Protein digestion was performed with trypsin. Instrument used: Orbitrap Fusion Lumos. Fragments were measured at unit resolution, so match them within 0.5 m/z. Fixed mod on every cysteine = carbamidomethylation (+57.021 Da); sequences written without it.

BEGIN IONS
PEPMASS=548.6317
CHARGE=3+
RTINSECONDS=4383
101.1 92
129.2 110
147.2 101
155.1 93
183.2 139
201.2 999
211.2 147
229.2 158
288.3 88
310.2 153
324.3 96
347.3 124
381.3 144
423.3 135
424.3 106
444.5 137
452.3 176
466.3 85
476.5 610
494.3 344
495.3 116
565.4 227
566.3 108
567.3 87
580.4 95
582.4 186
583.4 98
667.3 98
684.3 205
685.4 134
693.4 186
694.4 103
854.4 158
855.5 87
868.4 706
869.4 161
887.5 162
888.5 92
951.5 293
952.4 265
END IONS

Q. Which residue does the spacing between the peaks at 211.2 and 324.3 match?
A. Gap 113.1: leucine or isoleucine (L/I), residue mass 113.1.

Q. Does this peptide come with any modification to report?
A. Yes. Modification entry: oxidation to kynurenine on W11 and oxidation on M12.

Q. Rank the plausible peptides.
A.
1. LPLVAAQPGIW[Trp->Kynurenin]M[Oxidation]AEK: 0.90

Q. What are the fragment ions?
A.
| m/z | ion |
|---|---|
| 129.2 | y1-H2O |
| 147.2 | y1 |
| 183.2 | a2 |
| 211.2 | b2 |
| 324.3 | b3 |
| 347.3 | b7²⁺ or y3 |
| 423.3 | b4 |
| 476.5 | y8²⁺ |
| 494.3 | b5 or y4 |
| 565.4 | b6 |
| 566.3 | b6 isotope |
| 667.3 | y5-NH3 |
| 684.3 | y5 |
| 693.4 | b7 |
| 694.4 | b7 isotope |
| 854.4 | y7 |
| 855.5 | y7 isotope |
| 951.5 | y8 |